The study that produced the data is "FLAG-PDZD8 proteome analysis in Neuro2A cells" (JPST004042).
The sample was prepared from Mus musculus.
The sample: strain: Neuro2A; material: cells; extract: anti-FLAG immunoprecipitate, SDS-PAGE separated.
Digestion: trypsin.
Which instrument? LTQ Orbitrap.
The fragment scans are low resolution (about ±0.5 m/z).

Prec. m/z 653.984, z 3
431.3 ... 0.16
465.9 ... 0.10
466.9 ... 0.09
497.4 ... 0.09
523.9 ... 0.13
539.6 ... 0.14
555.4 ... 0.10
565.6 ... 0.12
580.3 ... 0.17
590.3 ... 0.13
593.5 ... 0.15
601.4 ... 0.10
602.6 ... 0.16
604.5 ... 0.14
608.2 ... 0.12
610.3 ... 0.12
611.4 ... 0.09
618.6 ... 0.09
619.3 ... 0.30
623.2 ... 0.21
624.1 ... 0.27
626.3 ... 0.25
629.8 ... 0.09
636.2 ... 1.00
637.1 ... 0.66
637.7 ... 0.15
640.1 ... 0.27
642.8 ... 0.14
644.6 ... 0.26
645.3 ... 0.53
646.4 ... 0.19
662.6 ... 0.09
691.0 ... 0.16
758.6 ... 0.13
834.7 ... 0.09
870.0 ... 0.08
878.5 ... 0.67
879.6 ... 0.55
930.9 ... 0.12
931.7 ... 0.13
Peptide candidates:
1) GFNDKFC(+71.04)FGDITIHFK [0.40]
Precursor neutral mass: 1958.930 Da
Ions assigned: y3 = 431.3, y8^2 = 465.9, y9^2 = 539.6, y5 = 645.3, y5 M+1 = 646.4, y6 = 758.6, y14^2 = 878.5